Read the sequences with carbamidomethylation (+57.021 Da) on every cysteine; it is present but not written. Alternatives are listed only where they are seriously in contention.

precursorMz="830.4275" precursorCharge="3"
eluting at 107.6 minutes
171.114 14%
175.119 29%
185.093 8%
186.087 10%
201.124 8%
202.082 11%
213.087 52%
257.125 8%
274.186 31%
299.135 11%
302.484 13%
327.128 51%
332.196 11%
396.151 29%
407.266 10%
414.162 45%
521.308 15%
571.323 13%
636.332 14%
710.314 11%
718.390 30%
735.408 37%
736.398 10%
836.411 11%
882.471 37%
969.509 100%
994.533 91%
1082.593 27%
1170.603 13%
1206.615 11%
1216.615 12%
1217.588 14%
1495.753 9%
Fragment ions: [(969.509, "y8"), (994.533, "b9"), (213.087, "int. PD"), (327.128, "int. PDN"), (414.162, "int. PDNS"), (735.408, "y6"), (882.471, "y7"), (718.390, "b7"), (1082.593, "y9"), (521.308, "y4"), (636.332, "y5"), (571.323, "b6"), (332.196, "int. AFL"), (202.082, "int. NS"), (1206.615, "b11"), (407.266, "y3"), (186.087, "int. GQ"), (1495.753, "y13"), (185.093, "int. PD-CO"), (201.124, "int. SL"), (257.125, "int. GQA")]
Call: KSVGQAFLYPDNSLSFVDNFLK, 99%
Modified residues: none | Formula: C116H173N27O34 | Bond coverage: 11 of 21 | Measured neutral mass: 2488.261 Da

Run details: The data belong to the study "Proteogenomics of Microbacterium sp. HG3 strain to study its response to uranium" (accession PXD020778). The sample analysed here came from Microbacterium sp. Sample details: strain: HG3. The protease here was trypsin. Measurements were performed with Q Exactive HF as the instrument.